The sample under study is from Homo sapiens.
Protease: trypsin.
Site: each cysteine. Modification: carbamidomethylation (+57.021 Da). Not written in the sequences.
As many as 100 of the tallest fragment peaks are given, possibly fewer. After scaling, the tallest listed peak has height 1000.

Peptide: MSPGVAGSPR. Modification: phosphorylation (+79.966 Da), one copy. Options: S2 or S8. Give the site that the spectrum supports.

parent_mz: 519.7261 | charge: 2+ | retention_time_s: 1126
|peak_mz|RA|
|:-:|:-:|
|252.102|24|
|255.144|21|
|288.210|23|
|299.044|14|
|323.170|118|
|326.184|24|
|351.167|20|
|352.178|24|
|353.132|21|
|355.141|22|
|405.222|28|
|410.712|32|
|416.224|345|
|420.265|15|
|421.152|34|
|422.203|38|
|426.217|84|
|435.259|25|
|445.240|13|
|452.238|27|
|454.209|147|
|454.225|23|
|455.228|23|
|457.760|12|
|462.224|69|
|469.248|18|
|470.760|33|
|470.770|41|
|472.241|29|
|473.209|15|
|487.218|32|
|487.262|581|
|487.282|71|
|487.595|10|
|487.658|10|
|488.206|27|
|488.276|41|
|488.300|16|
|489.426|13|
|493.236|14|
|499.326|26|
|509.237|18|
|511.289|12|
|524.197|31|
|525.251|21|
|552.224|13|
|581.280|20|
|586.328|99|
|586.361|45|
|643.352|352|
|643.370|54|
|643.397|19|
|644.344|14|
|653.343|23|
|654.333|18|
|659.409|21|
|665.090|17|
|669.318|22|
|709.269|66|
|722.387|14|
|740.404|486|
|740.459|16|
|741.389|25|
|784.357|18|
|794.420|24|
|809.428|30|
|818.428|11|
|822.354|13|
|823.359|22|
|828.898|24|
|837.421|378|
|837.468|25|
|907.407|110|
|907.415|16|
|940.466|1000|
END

y5 at 487.262, y7 at 643.352 and y8 at 740.404: consistent with S2, not with S8. The modification is placed on S2, which gives MS[Phospho]PGVAGSPR.

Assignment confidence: almost certain
Ions assigned: 416.224 (y4), 487.262 (y5), 586.328 (y6), 643.352 (y7), 740.404 (y8), 907.407 (y9), 454.209 (y9^2), 299.044 (b2), 255.144 (y2-17), 469.248 (y5-18), 722.387 (y8-18), 809.428 (y9-98), 405.222 (y9-98^2), 355.141 (b4-98), 525.251 (b6-98)